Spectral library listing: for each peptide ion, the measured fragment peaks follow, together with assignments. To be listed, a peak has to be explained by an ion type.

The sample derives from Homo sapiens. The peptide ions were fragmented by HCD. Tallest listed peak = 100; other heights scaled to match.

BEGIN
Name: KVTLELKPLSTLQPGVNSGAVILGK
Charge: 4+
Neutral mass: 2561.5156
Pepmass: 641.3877
# | m/z | int [%] | assignment
1 | 129.10 | 95 | y1-H2O
2 | 147.11 | 12 | y1
3 | 155.08 | 53 | int(PG)
4 | 186.12 | 16 | y2-H2O
5 | 187.14 | 17 | int(TL-CO)
6 | 201.12 | 33 | int(VT)
7 | 202.08 | 15 | int(NS)
8 | 204.13 | 51 | y2
9 | 211.14 | 20 | b2-NH3
10 | 215.14 | 15 | int(TL)
11 | 226.15 | 27 | int(KP)
12 | 228.17 | 15 | b2
13 | 242.15 | 12 | int(LQ)
14 | 254.15 | 24 | int(PGV)
15 | 317.22 | 43 | y3
16 | 344.18 | 12 | int(TLE)
17 | 368.19 | 31 | int(PGVN)
18 | 430.30 | 40 | y4
19 | 442.30 | 16 | b4
20 | 457.27 | 12 | int(TLEL)
21 | 529.38 | 18 | y5
22 | 547.82 | 19 | y12-NH3++
23 | 556.33 | 65 | y12++
24 | 571.35 | 20 | b5
25 | 596.87 | 28 | b11-H2O++
26 | 600.41 | 15 | y6
27 | 605.87 | 38 | b11++
28 | 653.41 | 12 | b12-H2O++
29 | 657.43 | 68 | y7
30 | 662.42 | 24 | b12++
31 | 684.43 | 52 | b6
32 | 717.94 | 17 | b13-NH3++
33 | 726.45 | 54 | b13++
34 | 744.46 | 52 | y8
35 | 803.49 | 26 | b15++
36 | 812.53 | 22 | b7
37 | 841.48 | 21 | y9-NH3
38 | 858.50 | 100 | y9
39 | 957.57 | 12 | y10
40 | 1014.60 | 18 | y11
41 | 1094.63 | 19 | y12-NH3
42 | 1111.65 | 52 | y12
END
Confidence: 0.99

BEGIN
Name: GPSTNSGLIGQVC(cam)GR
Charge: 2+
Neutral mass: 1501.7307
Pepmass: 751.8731
# | m/z | int [%] | assignment
1 | 127.09 | 29 | a2
2 | 155.08 | 25 | b2
3 | 167.08 | 5 | int(PS-H2O)
4 | 175.12 | 7 | y1
5 | 185.09 | 5 | int(PS)
6 | 186.09 | 4 | int(GQ)
7 | 202.08 | 5 | int(NS)
8 | 224.10 | 12 | b3-H2O
9 | 232.14 | 12 | y2
10 | 240.13 | 4 | int(SGL-H2O)
11 | 242.11 | 11 | b3
12 | 258.14 | 3 | int(SGL)
13 | 259.10 | 4 | int(NSG)
14 | 299.17 | 3 | int(IGQ)
15 | 315.17 | 4 | a4
16 | 325.15 | 14 | b4-H2O
17 | 343.16 | 5 | b4
18 | 372.19 | 4 | int(NSGL)
19 | 375.14 | 8 | y3-NH3
20 | 392.17 | 22 | y3
21 | 439.19 | 6 | b5-H2O
22 | 491.24 | 16 | y4
23 | 527.21 | 5 | b6-NH3
24 | 619.30 | 8 | y5
25 | 659.29 | 7 | y6-NH3
26 | 676.32 | 100 | y6
27 | 696.33 | 4 | b8-H2O
28 | 697.32 | 4 | b8-NH3
29 | 772.38 | 3 | y7-NH3
30 | 789.40 | 76 | y7
31 | 902.49 | 23 | y8
32 | 959.51 | 60 | y9
33 | 1028.53 | 5 | y10-H2O
34 | 1046.54 | 66 | y10
35 | 1142.57 | 4 | y11-H2O
36 | 1143.56 | 9 | y11-NH3
37 | 1160.58 | 54 | y11
38 | 1261.63 | 22 | y12
39 | 1330.65 | 6 | y13-H2O
40 | 1348.67 | 32 | y13
END
Confidence: 0.99

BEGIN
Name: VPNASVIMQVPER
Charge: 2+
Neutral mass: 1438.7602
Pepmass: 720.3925
# | m/z | int [%] | assignment
1 | 169.13 | 9 | a2
2 | 175.12 | 48 | y1
3 | 197.13 | 11 | b2
4 | 212.10 | 69 | int(PN)
5 | 283.14 | 70 | int(PNA)
6 | 311.17 | 8 | b3
7 | 370.17 | 7 | int(PNAS)
8 | 380.20 | 10 | y6++
9 | 384.19 | 16 | y3-NH3
10 | 401.22 | 62 | y3
11 | 451.23 | 17 | b5-H2O
12 | 469.25 | 12 | b5
13 | 500.29 | 29 | y4
14 | 582.33 | 10 | int(PNASVI)
15 | 628.35 | 13 | y5
16 | 759.38 | 80 | y6
17 | 872.47 | 100 | y7
18 | 971.54 | 30 | y8
19 | 972.54 | 31 | y8 isotope
20 | 1058.57 | 81 | y9
21 | 1129.61 | 40 | y10
22 | 1243.65 | 12 | y11
END
Confidence: 0.99